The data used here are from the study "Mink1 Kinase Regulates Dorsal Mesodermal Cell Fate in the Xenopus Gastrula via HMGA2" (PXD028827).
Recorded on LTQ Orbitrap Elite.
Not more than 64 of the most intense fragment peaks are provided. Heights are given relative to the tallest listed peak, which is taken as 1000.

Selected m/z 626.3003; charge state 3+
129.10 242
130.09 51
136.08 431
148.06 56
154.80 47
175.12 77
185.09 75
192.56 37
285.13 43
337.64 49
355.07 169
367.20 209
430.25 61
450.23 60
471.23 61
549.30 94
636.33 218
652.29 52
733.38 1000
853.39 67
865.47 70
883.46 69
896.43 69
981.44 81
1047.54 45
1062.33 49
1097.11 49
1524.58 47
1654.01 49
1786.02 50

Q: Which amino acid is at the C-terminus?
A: Arginine, R.

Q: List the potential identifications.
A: KAFT(ph)PVEQYPSVSSTR (99%)

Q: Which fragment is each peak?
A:
136.08 → Y immonium
175.12 → y1+
185.09 → int. PS
367.20 → y7++
430.25 → b4-H3PO4+
450.23 → y4+
549.30 → y5+
636.33 → y6+
733.38 → y7+
853.39 → b7+
883.46 → b8-H3PO4+
896.43 → y8+
981.44 → b8+